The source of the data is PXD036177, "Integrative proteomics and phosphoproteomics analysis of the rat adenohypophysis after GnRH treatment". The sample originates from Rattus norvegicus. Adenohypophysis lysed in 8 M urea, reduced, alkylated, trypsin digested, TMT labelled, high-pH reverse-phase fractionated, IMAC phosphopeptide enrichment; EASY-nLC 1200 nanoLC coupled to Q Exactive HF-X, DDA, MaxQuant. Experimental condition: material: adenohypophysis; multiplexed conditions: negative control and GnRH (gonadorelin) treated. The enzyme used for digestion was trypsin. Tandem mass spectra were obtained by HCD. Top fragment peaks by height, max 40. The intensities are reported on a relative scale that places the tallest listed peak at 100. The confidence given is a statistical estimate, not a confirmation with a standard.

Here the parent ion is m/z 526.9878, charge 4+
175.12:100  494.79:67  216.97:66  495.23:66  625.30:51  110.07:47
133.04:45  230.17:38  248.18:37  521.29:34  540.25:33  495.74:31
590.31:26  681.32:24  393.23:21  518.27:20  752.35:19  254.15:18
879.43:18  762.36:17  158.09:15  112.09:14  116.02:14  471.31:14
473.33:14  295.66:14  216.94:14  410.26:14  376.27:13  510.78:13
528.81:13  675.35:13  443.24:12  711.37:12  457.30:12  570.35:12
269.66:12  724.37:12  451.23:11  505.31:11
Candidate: (tmt)-YQC(cam)AC(cam)NPGYHPTHDR (0.99)
Modified residues: a TMT 6/10/11-plex tag on the N-terminus, carbamidomethylation on C3 and carbamidomethylation on C5; Molecular formula: C86[13C]4H130N27[15N]O27S2; Calculated mass: 2103.9206 Da; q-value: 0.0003; Protein: Fibrillin-1 (Fbn1, A6HPX0); Position in protein: 1179-1193; Measured neutral mass: 2103.922 Da; Residues whose order the peaks leave open: C5-N6, P7-Y9, P11-D14
Matched peaks: {"110.07": "immonium H", "112.09": "immonium R-NH3", "133.04": "immonium C(cam)", "158.09": "y1-NH3", "175.12": "y1", "230.17": "whole tag", "393.23": "b1", "521.29": "b2", "540.25": "y9++", "625.30": "y5", "681.32": "b3", "724.37": "a4", "752.35": "b4", "762.36": "y6"}